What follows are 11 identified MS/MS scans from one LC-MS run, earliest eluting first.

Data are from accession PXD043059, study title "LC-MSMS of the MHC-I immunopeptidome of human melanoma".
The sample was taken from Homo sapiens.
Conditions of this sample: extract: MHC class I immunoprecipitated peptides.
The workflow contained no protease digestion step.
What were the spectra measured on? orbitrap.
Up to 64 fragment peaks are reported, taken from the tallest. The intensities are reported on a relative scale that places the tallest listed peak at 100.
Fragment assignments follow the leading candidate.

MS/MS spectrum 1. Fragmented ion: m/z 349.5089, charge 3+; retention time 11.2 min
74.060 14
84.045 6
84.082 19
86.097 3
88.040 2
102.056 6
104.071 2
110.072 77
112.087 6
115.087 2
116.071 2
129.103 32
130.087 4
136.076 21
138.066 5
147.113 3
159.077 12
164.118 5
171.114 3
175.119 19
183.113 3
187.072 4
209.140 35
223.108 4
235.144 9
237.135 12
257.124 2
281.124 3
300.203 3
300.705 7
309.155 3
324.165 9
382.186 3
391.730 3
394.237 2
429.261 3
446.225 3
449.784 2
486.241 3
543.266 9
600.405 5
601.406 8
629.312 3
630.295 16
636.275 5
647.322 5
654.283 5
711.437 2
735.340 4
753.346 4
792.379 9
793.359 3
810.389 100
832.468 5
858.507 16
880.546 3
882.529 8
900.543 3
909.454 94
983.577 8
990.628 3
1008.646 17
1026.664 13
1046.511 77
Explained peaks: y1 +R 175.119, y6 647.322, y6++ 324.165, y7 +Y 810.389, y8 +V 909.454, b2 +HV 237.135, y4-NH3 486.241, y5-NH3 543.266, y6-H2O 629.312, y6-NH3 630.295, y7-H2O 792.379, y7-NH3 793.359, y8-H2O++ 446.225, b3-H2O 382.186, a2 209.140, precursor 1046.511, D immonium 88.040, H immonium 110.072, R-NH3 immonium 112.087, Y immonium 136.076
Matches:
- HVYSGGRDR 99%
Modified residues: none
Theoretical neutral mass: 1045.5053 Da
Order not fixed by the main ion series: S4-D8

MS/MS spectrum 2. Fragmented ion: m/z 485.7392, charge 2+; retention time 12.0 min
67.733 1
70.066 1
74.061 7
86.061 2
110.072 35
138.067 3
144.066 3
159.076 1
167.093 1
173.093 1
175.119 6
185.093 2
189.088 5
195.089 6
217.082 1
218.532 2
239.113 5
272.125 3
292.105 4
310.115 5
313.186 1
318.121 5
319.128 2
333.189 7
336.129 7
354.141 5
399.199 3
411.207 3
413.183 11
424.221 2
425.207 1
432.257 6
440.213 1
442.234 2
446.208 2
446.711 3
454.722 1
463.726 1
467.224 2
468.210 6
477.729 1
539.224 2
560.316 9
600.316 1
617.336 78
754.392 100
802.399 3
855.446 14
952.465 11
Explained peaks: y1 +R 175.119, y3 +GT 333.189, y4 +V 432.257, y5 +Q 560.316, y6 +G 617.336, y7 +H 754.392, y8 +T 855.446, b2 +DT 217.082, b3 +H 354.141, b5 +GQ 539.224, y6-NH3 600.316, b3-H2O 336.129, a2 189.088, GT internal 159.076, HG-CO internal 167.093, HG internal 195.089, TH internal 239.113, T immonium 74.061, H immonium 110.072
Matches:
- DTHGQVGTR 99%
Modified residues: none
Theoretical neutral mass: 969.4628 Da
Order not fixed by the main ion series: G7-T8

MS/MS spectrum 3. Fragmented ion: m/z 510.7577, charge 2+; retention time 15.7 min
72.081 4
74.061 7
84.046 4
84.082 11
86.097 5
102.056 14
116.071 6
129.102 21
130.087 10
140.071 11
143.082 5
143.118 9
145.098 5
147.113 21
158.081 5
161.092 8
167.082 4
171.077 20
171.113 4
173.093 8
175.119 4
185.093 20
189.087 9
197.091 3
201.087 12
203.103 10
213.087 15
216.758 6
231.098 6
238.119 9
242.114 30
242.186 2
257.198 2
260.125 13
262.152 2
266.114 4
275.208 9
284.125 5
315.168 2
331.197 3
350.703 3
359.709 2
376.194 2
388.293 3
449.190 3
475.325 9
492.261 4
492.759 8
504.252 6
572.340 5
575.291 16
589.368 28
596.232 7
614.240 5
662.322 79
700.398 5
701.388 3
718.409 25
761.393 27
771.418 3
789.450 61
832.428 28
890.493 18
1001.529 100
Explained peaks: y1 +R 175.119, y2 +S 262.152, y3 +N 376.194, y4 +Q 504.252, y5 +A 575.291, y6 +S 662.322, y7 +V 761.393, y8 +A 832.428, b2 +ST 189.087, b3 +A 260.125, b2-H2O 171.077, b3-H2O 242.114, a2 161.092, V immonium 72.081, T immonium 74.061, Q-NH3 immonium 84.046
Matches:
- STAVSAQNSR 99%
Modified residues: none
Theoretical neutral mass: 1019.4996 Da
Order not fixed by the main ion series: S1-T2

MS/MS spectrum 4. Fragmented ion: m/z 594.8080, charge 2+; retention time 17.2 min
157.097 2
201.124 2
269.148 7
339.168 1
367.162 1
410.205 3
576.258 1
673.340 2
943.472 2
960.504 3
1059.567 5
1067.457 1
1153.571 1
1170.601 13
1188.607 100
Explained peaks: y11 960.504, y12 +V 1059.567, b11 943.472, y7-NH3 673.340, a2 201.124, precursor 1188.607
Matches:
- EVGGGVGGSSRAR 90%
Modified residues: none
Theoretical neutral mass: 1187.6007 Da
Order not fixed by the main ion series: G3-R11, A12-R13

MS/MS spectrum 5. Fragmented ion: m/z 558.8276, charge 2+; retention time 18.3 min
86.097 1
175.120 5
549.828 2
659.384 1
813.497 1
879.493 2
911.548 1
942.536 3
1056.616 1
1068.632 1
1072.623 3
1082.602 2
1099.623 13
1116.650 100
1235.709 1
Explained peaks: y1 +R 175.120, y5 659.384, b7 813.497, b8 +E 942.536, y7-NH3 911.548, precursor-H2O++ 549.828, precursor 1116.650, L/I immonium 86.097
Matches:
- STIRNLKER 90%
Modified residues: none
Theoretical neutral mass: 1115.6411 Da
Order not fixed by the main ion series: S1-R4, N5-K7

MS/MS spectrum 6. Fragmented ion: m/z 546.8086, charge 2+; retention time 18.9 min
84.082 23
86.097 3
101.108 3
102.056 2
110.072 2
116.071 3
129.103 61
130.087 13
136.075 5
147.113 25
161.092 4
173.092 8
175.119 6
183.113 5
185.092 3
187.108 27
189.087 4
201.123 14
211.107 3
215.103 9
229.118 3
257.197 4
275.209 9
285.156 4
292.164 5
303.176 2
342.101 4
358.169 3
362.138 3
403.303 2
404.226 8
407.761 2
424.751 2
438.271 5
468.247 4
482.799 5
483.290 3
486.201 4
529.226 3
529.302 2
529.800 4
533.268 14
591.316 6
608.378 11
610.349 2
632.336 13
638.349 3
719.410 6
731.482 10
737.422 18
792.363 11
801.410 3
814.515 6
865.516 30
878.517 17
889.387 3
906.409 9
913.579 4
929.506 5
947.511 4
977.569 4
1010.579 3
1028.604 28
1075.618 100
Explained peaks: y1 +K 147.113, y2 +K 275.209, y3 +K 403.303, y6 +SQL 731.482, y7 +M(ox) 878.517, y8 +V 977.569, b2 +DV 215.103, b3 +M(ox) 362.138, y1-H2O 129.103, y1-NH3 130.087, y2-H2O 257.197, y7-CH4SO 814.515, y8-CH4SO 913.579, a2 187.108, K-NH3 immonium 84.082, L/I immonium 86.097, K immonium 101.108
Matches:
- DVM(ox)SQLKKK 99%
Modified residues: oxidation on M3
Theoretical neutral mass: 1091.6009 Da
Order not fixed by the main ion series: S4-L6

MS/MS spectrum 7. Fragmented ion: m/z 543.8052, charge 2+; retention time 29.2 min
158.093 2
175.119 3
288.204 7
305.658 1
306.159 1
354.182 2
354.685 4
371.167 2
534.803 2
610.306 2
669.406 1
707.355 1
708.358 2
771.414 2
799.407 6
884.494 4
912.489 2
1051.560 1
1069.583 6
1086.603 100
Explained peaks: y1 +R 175.119, y2 +L 288.204, b7 799.407, b8 +L 912.489, y5-NH3 669.406, y7-NH3 884.494, a2 158.093, a7 771.414, precursor-H2O++ 534.803, precursor 1086.603
Matches:
- NASQIRELR 90%
Modified residues: none
Theoretical neutral mass: 1085.5942 Da
Order not fixed by the main ion series: N1-E7

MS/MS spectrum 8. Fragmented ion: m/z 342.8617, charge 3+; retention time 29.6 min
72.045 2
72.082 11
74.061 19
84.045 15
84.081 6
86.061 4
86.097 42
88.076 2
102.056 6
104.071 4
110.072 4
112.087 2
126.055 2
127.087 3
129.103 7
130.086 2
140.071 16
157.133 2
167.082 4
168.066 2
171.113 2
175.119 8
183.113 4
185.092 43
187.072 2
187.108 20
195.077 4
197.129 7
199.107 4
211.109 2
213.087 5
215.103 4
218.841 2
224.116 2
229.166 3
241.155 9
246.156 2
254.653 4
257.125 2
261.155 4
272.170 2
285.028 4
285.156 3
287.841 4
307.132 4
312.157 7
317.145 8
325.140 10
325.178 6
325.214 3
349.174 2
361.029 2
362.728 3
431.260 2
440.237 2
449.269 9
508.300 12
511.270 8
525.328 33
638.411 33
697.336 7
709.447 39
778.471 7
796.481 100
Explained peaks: y1 +R 175.119, y2 +P 272.170, y4 +PR 525.328, y5 +L 638.411, y6 +A 709.447, y7 +S 796.481, y8++ +T 449.269, y4-NH3 508.300, y4-NH3++ 254.653, y7-H2O 778.471, b2-H2O 213.087, a1 102.056, T immonium 74.061, E-H2O immonium 84.045, L/I immonium 86.097, R-NH3 immonium 112.087
Matches:
- ETSALPRPR 99%
Modified residues: none
Theoretical neutral mass: 1025.5618 Da
Order not fixed by the main ion series: P6-R7

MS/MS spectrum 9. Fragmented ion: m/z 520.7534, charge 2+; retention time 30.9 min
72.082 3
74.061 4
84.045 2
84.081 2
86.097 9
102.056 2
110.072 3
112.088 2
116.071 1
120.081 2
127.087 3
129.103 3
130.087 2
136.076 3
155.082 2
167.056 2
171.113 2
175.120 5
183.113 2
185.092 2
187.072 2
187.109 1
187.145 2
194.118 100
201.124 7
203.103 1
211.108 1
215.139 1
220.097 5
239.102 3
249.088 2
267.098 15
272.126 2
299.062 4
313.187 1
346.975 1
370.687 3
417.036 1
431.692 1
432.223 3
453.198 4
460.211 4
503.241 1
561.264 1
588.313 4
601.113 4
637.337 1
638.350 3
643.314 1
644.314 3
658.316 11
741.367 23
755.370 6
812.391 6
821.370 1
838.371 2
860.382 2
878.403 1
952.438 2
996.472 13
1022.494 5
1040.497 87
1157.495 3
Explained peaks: y1 +R 175.120, y4 +AGE 432.223, y5 +E 561.264, y6 +P 658.316, y7 +P 755.370, y8 +G 812.391, b2-H2O 211.108, a1 102.056, a2 201.124, precursor 1040.497, V immonium 72.082, E-H2O immonium 84.045, R-NH3 immonium 112.088
Matches:
- EVGPPEAGER 90%
Modified residues: none
Theoretical neutral mass: 1039.4934 Da
Order not fixed by the main ion series: E1-V2, A7-E9

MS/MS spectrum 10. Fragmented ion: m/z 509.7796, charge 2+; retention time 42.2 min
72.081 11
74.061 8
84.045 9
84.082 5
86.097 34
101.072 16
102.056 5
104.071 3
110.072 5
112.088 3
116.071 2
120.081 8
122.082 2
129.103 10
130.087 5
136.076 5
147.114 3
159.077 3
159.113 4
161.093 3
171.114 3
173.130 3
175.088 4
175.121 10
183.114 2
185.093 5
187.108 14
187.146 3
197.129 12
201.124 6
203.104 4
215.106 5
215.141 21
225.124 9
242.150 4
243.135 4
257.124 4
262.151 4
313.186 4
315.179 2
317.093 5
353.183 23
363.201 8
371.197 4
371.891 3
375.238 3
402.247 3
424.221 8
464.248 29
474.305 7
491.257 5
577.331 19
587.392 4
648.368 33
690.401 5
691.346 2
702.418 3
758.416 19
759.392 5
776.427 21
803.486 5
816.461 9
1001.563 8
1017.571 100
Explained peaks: y1 +R 175.121, y2 +S 262.151, y3 +T 363.201, y4 +T 464.248, y5 +L 577.331, y6 +A 648.368, y7 +Q 776.427, b2 +EL 243.135, b3 +Q 371.197, y7-H2O 758.416, y7-NH3 759.392, b2-H2O 225.124, b3-H2O 353.183, b4-H2O 424.221, a1 102.056, a2 215.141, TT-H2O internal 185.093, TT internal 203.104, LQ internal 242.150, LQA internal 313.186, T immonium 74.061, E-H2O immonium 84.045, L/I immonium 86.097, Q immonium 101.072, R-NH3 immonium 112.088
Matches:
- ELQALTTSR 99%
Modified residues: none
Theoretical neutral mass: 1017.5455 Da
Order not fixed by the main ion series: E1-L2

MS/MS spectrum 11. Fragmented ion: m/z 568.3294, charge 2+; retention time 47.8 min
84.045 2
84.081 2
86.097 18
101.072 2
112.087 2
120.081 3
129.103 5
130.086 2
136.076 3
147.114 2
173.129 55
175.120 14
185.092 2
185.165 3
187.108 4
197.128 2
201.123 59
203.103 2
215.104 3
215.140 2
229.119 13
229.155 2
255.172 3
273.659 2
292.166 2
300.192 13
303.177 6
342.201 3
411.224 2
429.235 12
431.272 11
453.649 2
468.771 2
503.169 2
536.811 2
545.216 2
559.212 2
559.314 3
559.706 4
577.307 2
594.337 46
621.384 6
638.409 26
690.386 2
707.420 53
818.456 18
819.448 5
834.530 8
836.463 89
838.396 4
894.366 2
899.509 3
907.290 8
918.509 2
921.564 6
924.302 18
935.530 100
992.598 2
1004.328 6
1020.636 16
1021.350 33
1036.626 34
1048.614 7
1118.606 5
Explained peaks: y1 +R 175.120, y2 +Q 303.177, y3 +K 431.272, y4 +Y 594.337, y5 +I 707.420, y6 +E 836.463, y7 +V 935.530, y8 +L 1048.614, b2 +SL 201.123, b3 +V 300.192, b4 +E 429.235, y4-NH3 577.307, y6-H2O 818.456, y7-NH3 918.509, b4-H2O 411.224, a2 173.129, VE internal 229.119, YK internal 292.166, LVE internal 342.201, E-H2O immonium 84.045, K-NH3 immonium 84.081, L/I immonium 86.097, Q immonium 101.072, R-NH3 immonium 112.087, Y immonium 136.076
Matches:
- SLVEIYKQR 99%
Modified residues: none
Theoretical neutral mass: 1134.6397 Da
Order not fixed by the main ion series: none